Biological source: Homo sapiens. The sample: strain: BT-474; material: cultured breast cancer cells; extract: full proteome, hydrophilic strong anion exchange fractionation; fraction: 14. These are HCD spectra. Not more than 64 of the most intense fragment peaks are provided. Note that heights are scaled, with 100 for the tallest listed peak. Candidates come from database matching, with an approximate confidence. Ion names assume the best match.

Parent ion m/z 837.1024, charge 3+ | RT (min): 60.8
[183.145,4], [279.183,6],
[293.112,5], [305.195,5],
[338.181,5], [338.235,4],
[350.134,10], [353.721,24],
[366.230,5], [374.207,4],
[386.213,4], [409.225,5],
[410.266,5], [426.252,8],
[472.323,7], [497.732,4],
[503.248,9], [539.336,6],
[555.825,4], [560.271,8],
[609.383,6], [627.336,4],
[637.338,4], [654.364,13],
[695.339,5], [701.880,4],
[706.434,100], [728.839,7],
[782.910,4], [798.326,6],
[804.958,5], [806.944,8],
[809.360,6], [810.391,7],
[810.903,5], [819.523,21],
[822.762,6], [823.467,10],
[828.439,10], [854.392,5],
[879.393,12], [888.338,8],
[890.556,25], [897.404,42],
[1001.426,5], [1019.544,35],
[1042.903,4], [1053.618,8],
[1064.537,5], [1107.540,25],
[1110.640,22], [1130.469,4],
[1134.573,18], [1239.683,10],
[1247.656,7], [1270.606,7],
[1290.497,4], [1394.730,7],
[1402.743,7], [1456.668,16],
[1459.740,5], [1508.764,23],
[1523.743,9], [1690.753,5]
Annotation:
* 472.323 = y4
* 609.383 = y5
* 305.195 = y5++
* 706.434 = y6
* 353.721 = y6++
* 819.523 = y7
* 410.266 = y7++
* 890.556 = y8
* 1053.618 = y9
* 1110.640 = y10
* 555.825 = y10++
* 1239.683 = y11
* 1402.743 = y12
* 701.880 = y12++
* 806.944 = y14++
* 897.404 = b9
* 497.732 = b10++
* 1107.540 = b11
* 1270.606 = b12
* 1456.668 = b14
* 728.839 = b14++
* 1690.753 = b16
* 879.393 = b9-H2O
* 293.112 = internal YE
* 338.181 = internal VTH
* 350.134 = internal YEG
* 374.207 = internal PIY
* 503.248 = internal PIYE
* 560.271 = internal PIYEG
Call: [Carbamyl]-SGDGVTHTVPIYEGYALPHAILR
ID confidence: 99%
Mods: carbamylation on the N-terminus; Formula: C113H173N31O34; Monoisotopic mass: 2508.2761 Da; Precursor error: +3.7 ppm